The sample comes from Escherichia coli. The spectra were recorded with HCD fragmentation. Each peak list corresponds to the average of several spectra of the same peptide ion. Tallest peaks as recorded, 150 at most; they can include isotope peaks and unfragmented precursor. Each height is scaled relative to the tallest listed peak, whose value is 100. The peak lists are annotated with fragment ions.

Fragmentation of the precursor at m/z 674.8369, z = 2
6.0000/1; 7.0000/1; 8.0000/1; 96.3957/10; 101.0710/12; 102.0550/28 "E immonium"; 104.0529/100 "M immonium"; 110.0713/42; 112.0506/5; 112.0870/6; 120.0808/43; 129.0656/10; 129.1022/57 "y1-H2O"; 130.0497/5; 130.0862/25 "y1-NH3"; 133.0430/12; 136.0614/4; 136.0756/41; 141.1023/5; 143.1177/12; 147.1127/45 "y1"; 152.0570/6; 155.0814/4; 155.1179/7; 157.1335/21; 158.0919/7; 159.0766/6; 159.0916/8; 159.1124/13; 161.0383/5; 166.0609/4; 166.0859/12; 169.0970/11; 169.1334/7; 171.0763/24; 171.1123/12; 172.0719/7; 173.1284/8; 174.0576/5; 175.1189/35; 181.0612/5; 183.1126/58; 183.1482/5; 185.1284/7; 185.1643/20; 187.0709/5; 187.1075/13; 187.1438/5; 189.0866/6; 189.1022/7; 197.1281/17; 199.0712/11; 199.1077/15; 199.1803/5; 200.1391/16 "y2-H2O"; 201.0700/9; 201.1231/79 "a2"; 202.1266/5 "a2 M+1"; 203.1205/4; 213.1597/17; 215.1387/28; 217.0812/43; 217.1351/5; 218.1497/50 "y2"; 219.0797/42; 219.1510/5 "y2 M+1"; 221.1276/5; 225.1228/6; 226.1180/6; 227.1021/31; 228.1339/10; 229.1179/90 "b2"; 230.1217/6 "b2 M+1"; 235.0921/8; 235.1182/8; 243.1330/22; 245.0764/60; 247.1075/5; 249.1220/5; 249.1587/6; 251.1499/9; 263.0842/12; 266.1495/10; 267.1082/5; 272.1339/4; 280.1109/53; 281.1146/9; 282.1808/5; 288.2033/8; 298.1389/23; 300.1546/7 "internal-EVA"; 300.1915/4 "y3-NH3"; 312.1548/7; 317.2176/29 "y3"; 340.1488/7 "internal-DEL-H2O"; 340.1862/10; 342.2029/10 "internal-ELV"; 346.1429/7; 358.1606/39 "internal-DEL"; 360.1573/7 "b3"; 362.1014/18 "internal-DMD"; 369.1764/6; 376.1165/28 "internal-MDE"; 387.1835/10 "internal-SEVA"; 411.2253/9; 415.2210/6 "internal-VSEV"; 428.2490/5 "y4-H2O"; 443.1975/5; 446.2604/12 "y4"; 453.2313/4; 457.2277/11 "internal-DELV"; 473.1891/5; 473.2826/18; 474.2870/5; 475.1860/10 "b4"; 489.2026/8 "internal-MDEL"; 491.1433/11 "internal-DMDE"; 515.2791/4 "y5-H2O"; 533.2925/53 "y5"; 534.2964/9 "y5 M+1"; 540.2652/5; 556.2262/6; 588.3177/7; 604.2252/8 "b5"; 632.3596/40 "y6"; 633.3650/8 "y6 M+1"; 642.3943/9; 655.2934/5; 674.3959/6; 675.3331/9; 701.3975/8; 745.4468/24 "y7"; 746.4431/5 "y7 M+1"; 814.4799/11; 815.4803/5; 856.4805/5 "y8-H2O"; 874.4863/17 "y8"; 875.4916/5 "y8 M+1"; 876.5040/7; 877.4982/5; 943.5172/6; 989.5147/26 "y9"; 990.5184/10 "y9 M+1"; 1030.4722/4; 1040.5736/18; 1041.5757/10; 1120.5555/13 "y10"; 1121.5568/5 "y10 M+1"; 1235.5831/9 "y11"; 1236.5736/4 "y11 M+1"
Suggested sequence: LDMDELVSEVAK (secure)
Modifications: none; Chemical formula: C57H97N13O22S; Backbone bonds with an ion: 11 of 11; Stretches of unproven order: none